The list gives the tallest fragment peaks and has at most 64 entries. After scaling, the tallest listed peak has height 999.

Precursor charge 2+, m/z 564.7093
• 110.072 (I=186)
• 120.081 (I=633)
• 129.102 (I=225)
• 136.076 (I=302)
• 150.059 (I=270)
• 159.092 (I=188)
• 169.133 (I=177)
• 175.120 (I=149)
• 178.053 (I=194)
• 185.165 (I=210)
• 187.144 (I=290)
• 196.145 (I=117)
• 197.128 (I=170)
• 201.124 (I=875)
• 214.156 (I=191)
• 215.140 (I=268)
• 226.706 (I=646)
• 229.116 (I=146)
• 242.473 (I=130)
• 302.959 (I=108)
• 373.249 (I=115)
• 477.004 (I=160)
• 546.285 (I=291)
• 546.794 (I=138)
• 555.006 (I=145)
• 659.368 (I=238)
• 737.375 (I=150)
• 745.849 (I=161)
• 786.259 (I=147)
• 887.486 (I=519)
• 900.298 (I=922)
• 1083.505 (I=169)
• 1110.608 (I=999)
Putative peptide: unidentified
Measured neutral mass: 1127.404 Da

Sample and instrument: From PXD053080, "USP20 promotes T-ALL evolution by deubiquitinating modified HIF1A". The sample was taken from Homo sapiens. Conditions of this sample: material: cell lysate immunoprecipitate; genotype: USP20-Flag overexpression; treatment: control IgG pull-down. Digestion of the proteins employed trypsin. MS instrument: Orbitrap Exploris 480. These are deconvoluted peaks, so an ion of higher charge, the precursor included, can appear at its 1+ m/z.